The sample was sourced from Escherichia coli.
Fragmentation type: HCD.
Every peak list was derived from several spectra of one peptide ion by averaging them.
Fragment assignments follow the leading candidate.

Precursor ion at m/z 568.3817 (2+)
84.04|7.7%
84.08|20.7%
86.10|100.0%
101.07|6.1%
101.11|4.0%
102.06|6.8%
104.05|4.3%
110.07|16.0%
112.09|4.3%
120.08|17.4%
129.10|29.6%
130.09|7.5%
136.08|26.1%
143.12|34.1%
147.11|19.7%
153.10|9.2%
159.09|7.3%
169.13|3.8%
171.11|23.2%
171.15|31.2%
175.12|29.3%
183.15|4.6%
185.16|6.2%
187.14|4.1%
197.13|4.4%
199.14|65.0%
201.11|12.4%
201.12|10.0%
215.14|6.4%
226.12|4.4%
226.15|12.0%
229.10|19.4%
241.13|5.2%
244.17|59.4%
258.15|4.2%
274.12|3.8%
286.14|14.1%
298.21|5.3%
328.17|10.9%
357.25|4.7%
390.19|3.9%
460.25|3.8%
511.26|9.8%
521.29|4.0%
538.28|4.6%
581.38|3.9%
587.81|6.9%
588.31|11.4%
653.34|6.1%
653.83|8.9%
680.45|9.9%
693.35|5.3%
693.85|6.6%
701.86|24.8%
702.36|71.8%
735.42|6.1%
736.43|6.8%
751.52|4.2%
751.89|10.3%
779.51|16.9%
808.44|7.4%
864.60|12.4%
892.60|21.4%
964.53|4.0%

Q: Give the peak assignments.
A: y1 +K at 147.11 | y2 +P at 244.17 | y3 +L at 357.25 | b2 +TR at 258.15 | b5 +PLL at 581.38 | b6 +V at 680.45 | b7 +V at 779.51 | b8 +L at 892.60 | y1-H2O at 129.10 | y1-NH3 at 130.09 | y2-H2O at 226.15 | b2-NH3 at 241.13 | a7 at 751.52 | a8 at 864.60 | Imm-K-NH3 at 84.08 | Imm-L/I at 86.10 | Imm-K at 101.11 | Imm-R-NH3 at 112.09

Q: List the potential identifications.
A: TRPLLVVLPK
Chance of being right: 99%
Next best: none in contention